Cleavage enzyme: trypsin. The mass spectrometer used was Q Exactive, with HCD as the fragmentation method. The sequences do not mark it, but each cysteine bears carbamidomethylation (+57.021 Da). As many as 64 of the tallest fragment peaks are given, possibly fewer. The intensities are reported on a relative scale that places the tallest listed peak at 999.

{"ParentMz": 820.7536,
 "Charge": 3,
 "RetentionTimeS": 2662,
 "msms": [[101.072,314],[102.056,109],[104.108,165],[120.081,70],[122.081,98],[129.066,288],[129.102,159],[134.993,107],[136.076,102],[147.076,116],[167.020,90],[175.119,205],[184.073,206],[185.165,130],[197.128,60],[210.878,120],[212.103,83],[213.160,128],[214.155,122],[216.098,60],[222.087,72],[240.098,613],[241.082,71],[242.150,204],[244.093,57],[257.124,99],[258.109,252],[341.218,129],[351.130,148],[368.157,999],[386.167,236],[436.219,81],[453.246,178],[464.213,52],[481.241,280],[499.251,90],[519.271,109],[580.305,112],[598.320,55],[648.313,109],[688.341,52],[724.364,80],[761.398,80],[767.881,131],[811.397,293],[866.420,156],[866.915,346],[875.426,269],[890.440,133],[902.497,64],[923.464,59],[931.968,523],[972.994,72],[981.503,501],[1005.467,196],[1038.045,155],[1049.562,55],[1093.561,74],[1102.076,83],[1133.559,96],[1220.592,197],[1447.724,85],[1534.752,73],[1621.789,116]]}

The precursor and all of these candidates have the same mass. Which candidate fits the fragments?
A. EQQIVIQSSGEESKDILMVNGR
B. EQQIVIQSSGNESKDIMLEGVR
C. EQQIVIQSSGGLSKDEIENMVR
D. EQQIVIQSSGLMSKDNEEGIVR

EQQIVIQSSGGLSKDEIENMVR, choice C.

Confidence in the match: 99%
Ion assignments: 175.119 = y1, 519.271 = y4, 648.313 = y5, 761.398 = y6, 890.440 = y7, 1005.467 = y8, 1133.559 = y9, 1220.592 = y10, 1447.724 = y13, 724.364 = y13(2+), 1534.752 = y14, 767.881 = y14(2+), 1621.789 = y15, 811.397 = y15(2+), 875.426 = y16(2+), 931.968 = y17(2+), 981.503 = y18(2+), 1038.045 = y19(2+), 1102.076 = y20(2+), 258.109 = b2, 386.167 = b3, 499.251 = b4, 598.320 = b5, 866.420 = y16-H2O(2+), 866.915 = y16-NH3(2+), 972.994 = y18-NH3(2+), 1093.561 = y20-NH3(2+), 240.098 = b2-H2O, 241.082 = b2-NH3, 368.157 = b3-H2O, 481.241 = b4-H2O, 580.305 = b5-H2O, 102.056 = a1, 185.165 = internal IV-CO, 213.160 = internal IV, 214.155 = internal QI-CO, 216.098 = internal QS, 242.150 = internal QI, 244.093 = internal EN, 257.124 = internal QQ, 341.218 = internal QIV, 101.072 = imm(Q)